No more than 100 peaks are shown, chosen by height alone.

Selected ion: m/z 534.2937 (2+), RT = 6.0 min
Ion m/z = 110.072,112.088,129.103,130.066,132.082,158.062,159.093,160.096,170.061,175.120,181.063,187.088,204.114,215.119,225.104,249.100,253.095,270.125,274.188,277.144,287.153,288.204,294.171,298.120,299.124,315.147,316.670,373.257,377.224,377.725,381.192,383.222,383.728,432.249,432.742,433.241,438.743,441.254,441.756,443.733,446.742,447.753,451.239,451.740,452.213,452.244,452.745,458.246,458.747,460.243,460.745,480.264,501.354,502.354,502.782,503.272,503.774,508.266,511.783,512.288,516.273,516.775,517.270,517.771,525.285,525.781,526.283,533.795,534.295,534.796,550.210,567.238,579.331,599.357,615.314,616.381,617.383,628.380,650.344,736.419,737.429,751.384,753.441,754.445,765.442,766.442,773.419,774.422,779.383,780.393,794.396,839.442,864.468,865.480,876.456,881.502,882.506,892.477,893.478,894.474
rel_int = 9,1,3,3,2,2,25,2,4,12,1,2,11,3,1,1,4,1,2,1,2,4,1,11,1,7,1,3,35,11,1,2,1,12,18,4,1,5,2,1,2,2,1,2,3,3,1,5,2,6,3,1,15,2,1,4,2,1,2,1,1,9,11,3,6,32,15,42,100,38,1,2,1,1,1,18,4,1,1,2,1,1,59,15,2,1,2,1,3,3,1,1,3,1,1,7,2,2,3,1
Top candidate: WQHDKVVR - 0.99
Mods: none | Formula: C48H74N16O12 | Mass error: +5.3 ppm | Share of listed intensity explained: 73% | Bond coverage: 7 of 7 | Source protein: nitrate reductase (quinone) (DEACI_1355, A0A8S0WF62) | Observed mass: 1066.573 Da | Stretches of unproven order: none
Peak assignments: [(534.30, "precursor^2+"), (753.44, "y6"), (534.80, "precursor^2+ iso1"), (377.22, "y6^2+"), (525.78, "precursor-NH3^2+"), (159.09, "W immonium"), (432.74, "y7-NH3^2+"), (616.38, "y5"), (501.35, "y4"), (754.45, "y6 iso1"), (526.28, "precursor-NH3^2+ iso1"), (432.25, "y7-H2O^2+"), (175.12, "y1"), (298.12, "b2-NH3"), (377.73, "y6^2+ iso1"), (110.07, "H immonium"), (315.15, "b2"), (881.50, "y7"), (525.29, "precursor-H2O^2+"), (441.25, "y7^2+"), (617.38, "y5 iso1"), (433.24, "y7-NH3^2+ iso1"), (253.10, "int HD"), (373.26, "y3"), (864.47, "y7-NH3"), (502.35, "y4 iso1"), (287.15, "a2"), (441.76, "y7^2+ iso1"), (736.42, "y6-NH3"), (274.19, "y2"), (882.51, "y7 iso1"), (567.24, "b4"), (160.10, "W immonium iso1"), (299.12, "b2-NH3 iso1"), (381.19, "int HDK"), (599.36, "y5-NH3"), (794.40, "b6"), (112.09, "R-NH3 immonium"), (550.21, "b4-NH3")]

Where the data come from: Taxonomy: Acididesulfobacillus acetoxydans. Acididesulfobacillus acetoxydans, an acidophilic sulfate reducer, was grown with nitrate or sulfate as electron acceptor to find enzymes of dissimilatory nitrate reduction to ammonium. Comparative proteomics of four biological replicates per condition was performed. Sample details: strain: DSM 29876; material: cells; medium: anoxic basal medium with glycerol and yeast extract; time: mid-exponential phase; treatment: nitrate as electron acceptor (20 mM nitrate). The protease here was trypsin. Fragmentation was carried out by HCD, with Orbitrap Exploris 480 as the instrument.